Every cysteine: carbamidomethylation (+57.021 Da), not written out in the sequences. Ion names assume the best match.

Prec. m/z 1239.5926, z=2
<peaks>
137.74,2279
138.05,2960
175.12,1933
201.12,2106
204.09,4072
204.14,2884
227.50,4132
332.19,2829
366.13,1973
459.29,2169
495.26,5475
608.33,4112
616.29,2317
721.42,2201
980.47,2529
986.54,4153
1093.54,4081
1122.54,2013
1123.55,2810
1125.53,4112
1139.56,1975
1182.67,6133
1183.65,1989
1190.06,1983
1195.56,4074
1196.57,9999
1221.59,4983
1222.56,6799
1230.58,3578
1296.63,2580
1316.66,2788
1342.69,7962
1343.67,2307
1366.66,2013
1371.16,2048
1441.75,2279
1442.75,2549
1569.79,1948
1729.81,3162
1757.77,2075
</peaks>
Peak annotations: 204.14: y2, 332.19: y3, 495.26: y4, 608.33: y5, 721.42: y6, 986.54: y8, 1182.67: y10, 1342.69: y11, 1441.75: y12, 1569.79: y13, 1729.81: y14, 1125.53: y20^2, 1757.77: b16, 201.12: a2, 1230.58: precursor-H2O^2, 1442.75: y12 13C
Best hit: EVFGSGTACQVCPVHQILYQGK
Match probability: 99%
Modifications: only the fixed ones
Error: -5.0 ppm
Share of listed intensity explained: 43%
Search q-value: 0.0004
Protein's organism: Bos taurus
Stretches of unproven order: E1-V2, F3-A8, P13-V14, H15-Q16, G21-K22

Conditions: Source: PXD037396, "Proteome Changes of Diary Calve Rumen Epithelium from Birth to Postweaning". Sampled organism(s): Bos taurus. The sample: strain: Holstein; material: rumen epithelium. Protease for the digest: trypsin. MS2 spectra: HCD, acquired on Q Exactive HF.